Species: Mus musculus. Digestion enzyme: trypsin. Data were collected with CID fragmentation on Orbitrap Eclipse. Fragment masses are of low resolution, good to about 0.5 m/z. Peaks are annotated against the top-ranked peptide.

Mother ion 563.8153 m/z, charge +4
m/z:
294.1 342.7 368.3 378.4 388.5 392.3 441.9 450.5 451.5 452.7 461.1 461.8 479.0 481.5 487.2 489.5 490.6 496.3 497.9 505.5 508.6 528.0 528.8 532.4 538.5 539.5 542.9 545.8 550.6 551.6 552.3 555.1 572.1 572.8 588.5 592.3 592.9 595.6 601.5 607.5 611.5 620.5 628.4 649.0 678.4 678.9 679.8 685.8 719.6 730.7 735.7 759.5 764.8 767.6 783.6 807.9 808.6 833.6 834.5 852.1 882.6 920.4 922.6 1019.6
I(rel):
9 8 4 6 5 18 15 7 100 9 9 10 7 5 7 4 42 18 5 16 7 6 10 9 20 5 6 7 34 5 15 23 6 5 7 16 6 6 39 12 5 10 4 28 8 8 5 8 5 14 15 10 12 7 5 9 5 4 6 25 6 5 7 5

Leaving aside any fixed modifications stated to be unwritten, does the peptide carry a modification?
Yes, specifically a TMTpro tag on the N-terminus and a TMTpro tag on K15.

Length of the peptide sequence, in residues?
It contains 15 residues.

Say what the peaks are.
451.5 y1; 550.6 y2; 735.7 y10++; 833.6 y12++; 783.6 b5; 528.0 b8++; 592.3 b9++; 649.0 b10++; 730.7 b11++; 852.1 b13++; 490.6 b2 or b7-H2O++; 452.7 y1 isotope; 551.6 y2 isotope

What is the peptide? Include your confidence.
[TMTpro]-GQPPVVDGELYNEVK[TMTpro]
How sure: 0.99

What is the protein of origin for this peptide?
Nuclear migration protein nudC (Nudc, O35685), residues 214 to 228.

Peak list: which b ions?
b5, b8, b9, b10, b11 and b13.

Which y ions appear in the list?
y1, y2, y10 and y12.

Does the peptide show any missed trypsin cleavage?
Missed cleavages: none.